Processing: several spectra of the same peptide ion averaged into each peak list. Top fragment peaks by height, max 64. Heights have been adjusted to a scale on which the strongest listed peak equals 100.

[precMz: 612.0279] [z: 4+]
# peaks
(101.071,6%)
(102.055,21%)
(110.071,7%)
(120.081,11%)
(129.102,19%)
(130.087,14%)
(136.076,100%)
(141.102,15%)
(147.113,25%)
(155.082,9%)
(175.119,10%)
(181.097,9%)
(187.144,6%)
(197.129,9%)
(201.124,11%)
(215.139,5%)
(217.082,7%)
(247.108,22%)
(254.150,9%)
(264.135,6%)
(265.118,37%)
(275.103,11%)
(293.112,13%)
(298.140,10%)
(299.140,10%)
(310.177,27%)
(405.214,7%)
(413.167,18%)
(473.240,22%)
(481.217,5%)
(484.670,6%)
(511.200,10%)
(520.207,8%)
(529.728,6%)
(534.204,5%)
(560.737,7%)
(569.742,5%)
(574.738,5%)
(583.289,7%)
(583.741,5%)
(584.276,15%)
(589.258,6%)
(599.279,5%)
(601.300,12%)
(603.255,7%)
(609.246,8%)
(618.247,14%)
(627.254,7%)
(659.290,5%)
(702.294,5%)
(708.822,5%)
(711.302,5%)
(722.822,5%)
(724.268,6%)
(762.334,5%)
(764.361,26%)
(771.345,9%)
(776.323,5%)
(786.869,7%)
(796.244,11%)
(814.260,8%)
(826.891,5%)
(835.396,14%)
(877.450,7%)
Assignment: EYAPAEDPGVVSVSEIYQYYK plus a potassium ion in place of a proton (+37.956 Da), site not determined
Reliability: 90%
Not ruled out: -
Protein's organism: Escherichia coli
Identified fragments: 101.07 Q immonium, 102.06 a1, 129.10 y1-H2O, 130.09 y1-NH3, 136.08 Y immonium, 147.11 y1, 155.08 int(PG), 217.08 int(SE), 254.15 int(PGV), 265.12 a2, 275.10 b2-H2O, 293.11 b2, 298.14 int(PAE), 310.18 y2, 405.21 int(IYQ), 473.24 y3, 583.29 y4-H2O, 584.28 y4-NH3, 601.30 y4, 764.36 y5, 814.26 b7, 877.45 y6

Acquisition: Organism: Escherichia coli. Fragmentation was done with HCD.